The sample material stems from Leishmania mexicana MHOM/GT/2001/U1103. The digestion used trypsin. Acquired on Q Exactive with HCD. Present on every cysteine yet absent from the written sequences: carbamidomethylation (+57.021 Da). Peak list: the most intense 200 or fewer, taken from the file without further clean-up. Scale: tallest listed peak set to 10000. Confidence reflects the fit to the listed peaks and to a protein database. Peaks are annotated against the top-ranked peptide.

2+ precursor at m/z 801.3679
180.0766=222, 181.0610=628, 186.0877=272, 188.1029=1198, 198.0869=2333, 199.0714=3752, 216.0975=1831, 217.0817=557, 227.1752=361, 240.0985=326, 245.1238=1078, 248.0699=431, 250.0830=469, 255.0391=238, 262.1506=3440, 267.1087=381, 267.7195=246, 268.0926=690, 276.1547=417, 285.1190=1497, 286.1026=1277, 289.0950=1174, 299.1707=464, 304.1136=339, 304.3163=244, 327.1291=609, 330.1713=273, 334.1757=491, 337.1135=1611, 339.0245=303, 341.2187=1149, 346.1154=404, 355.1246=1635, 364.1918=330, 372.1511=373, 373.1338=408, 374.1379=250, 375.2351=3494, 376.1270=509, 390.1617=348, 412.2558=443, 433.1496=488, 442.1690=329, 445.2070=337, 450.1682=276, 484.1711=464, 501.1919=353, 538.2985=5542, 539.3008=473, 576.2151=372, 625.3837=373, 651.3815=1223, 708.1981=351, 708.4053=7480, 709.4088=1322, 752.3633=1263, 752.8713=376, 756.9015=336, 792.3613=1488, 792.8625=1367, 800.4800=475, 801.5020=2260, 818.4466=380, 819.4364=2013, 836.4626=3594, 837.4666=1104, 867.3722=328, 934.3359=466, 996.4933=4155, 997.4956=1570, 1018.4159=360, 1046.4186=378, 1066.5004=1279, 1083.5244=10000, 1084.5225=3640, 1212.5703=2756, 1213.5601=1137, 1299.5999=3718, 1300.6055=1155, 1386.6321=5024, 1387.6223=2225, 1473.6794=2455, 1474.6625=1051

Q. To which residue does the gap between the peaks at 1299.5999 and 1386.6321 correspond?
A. Subtraction gives 87.0322, which matches the residue mass of serine (S) (87.0320).

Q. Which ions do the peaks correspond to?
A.
262.1506,y2+
375.2351,y3+
538.2985,y4+
651.3815,y5+
708.4053,y6+
836.4626,y7+
996.4933,y8+
1083.5244,y9+
1212.5703,y10+
1299.5999,y11+
1386.6321,y12+
216.0975,b2+
390.1617,b4+
245.1238,y2-NH3+
818.4466,y7-H2O+
819.4364,y7-NH3+
1066.5004,y9-NH3+
198.0869,b2-H2O+
199.0714,b2-NH3+
285.1190,b3-H2O+
286.1026,b3-NH3+
372.1511,b4-H2O+
373.1338,b4-NH3+
501.1919,b5-H2O+
1046.4186,b10-H2O+
188.1029,a2+
792.3613,prec-H2O++
186.0877,int QG
217.0817,int SE
248.0699,int SC
289.0950,int CQ
299.1707,int QGL
304.1136,int SSE
334.1757,int GLY
346.1154,int CQG
376.1270,int SCQ
433.1496,int SCQG
539.3008,y4+ iso1
709.4088,y6+ iso1
792.8625,prec-H2O++ iso1
837.4666,y7+ iso1
997.4956,y8+ iso1
1084.5225,y9+ iso1
1300.6055,y11+ iso1

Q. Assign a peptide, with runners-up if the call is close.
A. QSSSESCQGLYLSR
Match confidence: 0.99

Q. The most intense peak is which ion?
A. mz=1083.5244; ion=y9+; description=the last 9 residues (SCQGLYLSR), charge 1+

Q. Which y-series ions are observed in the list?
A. y2, y3, y4, y5, y6, y7, y8, y9, y10, y11 and y12.